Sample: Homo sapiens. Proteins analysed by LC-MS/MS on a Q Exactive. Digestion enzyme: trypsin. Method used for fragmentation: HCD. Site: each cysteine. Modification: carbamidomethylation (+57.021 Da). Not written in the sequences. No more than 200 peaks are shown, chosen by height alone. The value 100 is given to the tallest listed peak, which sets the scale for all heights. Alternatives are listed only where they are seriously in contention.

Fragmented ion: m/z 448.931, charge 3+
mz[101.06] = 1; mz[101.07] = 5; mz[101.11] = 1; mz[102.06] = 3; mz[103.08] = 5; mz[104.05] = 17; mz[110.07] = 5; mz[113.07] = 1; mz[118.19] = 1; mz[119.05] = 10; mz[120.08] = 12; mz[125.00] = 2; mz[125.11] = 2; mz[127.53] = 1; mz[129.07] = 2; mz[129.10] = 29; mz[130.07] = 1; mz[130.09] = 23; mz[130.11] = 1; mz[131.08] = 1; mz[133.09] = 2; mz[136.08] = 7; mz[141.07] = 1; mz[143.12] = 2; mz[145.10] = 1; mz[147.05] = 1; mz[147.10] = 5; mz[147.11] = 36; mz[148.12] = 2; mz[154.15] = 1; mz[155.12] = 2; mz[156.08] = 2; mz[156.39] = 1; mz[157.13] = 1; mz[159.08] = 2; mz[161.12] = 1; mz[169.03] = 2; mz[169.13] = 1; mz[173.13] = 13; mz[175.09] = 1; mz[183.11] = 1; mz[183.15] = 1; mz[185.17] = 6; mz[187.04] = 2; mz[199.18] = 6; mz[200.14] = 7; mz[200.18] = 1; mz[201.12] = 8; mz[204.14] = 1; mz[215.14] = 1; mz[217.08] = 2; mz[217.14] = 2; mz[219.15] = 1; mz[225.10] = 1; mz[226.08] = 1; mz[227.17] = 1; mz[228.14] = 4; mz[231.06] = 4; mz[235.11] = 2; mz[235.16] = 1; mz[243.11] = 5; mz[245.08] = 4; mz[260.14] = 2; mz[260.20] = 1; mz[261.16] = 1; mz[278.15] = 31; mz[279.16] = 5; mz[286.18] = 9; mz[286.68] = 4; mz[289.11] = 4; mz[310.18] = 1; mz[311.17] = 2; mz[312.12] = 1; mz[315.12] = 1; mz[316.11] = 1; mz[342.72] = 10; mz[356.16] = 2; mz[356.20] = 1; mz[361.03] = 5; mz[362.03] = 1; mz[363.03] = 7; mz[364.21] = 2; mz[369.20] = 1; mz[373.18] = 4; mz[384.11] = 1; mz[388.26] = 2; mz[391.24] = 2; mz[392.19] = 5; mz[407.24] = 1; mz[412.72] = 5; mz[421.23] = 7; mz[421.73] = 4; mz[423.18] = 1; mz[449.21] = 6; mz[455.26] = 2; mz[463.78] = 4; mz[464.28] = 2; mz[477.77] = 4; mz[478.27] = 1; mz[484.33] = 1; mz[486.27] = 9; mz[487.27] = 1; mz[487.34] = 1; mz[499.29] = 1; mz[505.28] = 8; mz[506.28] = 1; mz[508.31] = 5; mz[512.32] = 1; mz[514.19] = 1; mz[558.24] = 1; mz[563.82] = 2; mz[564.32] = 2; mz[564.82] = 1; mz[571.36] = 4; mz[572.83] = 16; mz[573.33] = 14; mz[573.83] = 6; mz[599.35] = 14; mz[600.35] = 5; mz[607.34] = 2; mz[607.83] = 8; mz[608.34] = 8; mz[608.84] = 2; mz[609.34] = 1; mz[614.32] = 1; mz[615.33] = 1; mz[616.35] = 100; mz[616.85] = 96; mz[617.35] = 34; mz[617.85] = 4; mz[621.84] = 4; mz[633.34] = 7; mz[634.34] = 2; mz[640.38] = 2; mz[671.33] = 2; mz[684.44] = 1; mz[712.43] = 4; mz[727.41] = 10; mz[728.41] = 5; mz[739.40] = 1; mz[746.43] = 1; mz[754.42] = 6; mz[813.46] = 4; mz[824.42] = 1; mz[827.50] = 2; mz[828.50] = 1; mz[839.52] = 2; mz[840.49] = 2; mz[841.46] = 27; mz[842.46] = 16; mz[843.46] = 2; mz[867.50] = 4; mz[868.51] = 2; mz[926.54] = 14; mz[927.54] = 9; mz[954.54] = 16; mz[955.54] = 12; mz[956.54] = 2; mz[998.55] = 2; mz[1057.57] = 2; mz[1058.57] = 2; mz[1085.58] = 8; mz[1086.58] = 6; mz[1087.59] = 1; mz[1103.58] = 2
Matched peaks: y1 +K (147.11); y2 +M (278.15); y3 +I (391.24); y4 +N (505.28); y5 +Q (633.34); y6 +I (746.43); y8(2+) +RL (508.31); y9(2+) +E (572.83); y10(2+) +S (616.35); b2 +LS (201.12); b4 +ER (486.27); b5 +L (599.35); b6 +I (712.43); b7 +Q (840.49); b8 +N (954.54); b8(2+) (477.77); y1-18 (129.10); y1-17 (130.09); y2-18 (260.14); y4-18 (487.27); y9-18(2+) (563.82); y10-18(2+) (607.34); y10-17(2+) (607.83); b2-18 (183.11); a2 (173.13); a5 (571.36); a6 (684.44); a8 (926.54); internal-LI-28 (199.18); internal-NI-28 (200.14); internal-SE (217.08); internal-LI (227.17); internal-NI (228.14); internal-QN (243.11); internal-IQN (356.20); internal-SER (373.18); internal-ERLI (512.32); immonium Q (101.07); immonium K (101.11); immonium E (102.06); immonium M (104.05); y1-18+i (130.11); y1+i (148.12); internal-LI-28+i (200.18); y2+i (279.16); b8(2+)+i (478.27); y4+i (506.28); y9-18(2+)+i (564.32); y9-18(2+)+2i (564.82); y9(2+)+i (573.33); y9(2+)+2i (573.83); b5+i (600.35); y10-17(2+)+i (608.34); y10-17(2+)+2i (608.84); y10-17(2+)+3i (609.34); y10(2+)+i (616.85); y10(2+)+2i (617.35); y5+i (634.34); b8+i (955.54); b8+2i (956.54)
Leading candidate: LSERLIQNIMK
Posterior probability: 0.99
Modified residues: none
Molecular formula: C58H105N17O17S
Monoisotopic mass: 1343.7595 Da
Matched intensity: 65%
Organism: Homo sapiens